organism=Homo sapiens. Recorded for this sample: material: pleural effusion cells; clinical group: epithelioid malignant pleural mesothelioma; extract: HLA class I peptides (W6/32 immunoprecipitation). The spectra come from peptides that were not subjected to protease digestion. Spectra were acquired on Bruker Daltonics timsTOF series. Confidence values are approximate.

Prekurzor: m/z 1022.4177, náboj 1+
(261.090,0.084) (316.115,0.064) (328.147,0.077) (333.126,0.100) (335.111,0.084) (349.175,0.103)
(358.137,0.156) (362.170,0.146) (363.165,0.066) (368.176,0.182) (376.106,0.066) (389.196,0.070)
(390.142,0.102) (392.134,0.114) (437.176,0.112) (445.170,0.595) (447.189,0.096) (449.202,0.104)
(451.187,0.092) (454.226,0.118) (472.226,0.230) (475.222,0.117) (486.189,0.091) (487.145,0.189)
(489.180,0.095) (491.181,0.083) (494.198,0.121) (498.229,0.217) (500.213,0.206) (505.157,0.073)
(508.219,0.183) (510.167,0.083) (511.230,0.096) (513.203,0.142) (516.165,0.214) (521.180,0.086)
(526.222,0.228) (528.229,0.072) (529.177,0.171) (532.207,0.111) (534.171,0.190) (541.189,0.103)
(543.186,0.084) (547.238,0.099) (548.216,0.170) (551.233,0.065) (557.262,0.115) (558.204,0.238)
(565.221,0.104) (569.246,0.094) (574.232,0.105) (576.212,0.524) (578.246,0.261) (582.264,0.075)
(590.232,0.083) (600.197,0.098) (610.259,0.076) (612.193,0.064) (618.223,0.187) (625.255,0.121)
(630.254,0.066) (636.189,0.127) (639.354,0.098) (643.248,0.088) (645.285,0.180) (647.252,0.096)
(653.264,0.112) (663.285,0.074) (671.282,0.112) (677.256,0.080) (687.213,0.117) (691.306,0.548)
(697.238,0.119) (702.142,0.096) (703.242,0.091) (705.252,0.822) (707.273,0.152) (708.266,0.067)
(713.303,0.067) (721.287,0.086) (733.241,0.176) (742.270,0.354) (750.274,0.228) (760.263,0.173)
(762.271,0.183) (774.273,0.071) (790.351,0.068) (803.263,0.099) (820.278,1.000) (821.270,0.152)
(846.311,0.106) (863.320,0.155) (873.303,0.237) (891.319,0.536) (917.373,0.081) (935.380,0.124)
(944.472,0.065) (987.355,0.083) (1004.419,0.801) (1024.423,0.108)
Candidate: SPMEMEDAL - very high
Mods: none; Molecular formula: C41H67N9O17S2; Monoisotopic mass: 1021.4096 Da; Mass error: +0.8 ppm; Matched intensity: 36%; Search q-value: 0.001; Protein's organism: Homo sapiens; Observed mass: 1021.410 Da; Order not fixed by the main ion series: P2-E4
Annotation: y5 = 578.246, y8 = 935.380, b4 = 445.170, b5 = 576.212, b6 = 705.252, b7 = 820.278, b8 = 891.319, y8-H2O = 917.373, b5-H2O = 558.204, b8-H2O = 873.303, a5 = 548.216, a6 = 677.256, a8 = 863.320, EDA internal = 316.115, PME internal = 358.137, MEM internal = 392.134, PMEM internal = 489.180, EMED internal = 505.157, PMEME internal = 618.223, PMEMED internal = 733.241, b7 iso1 = 821.270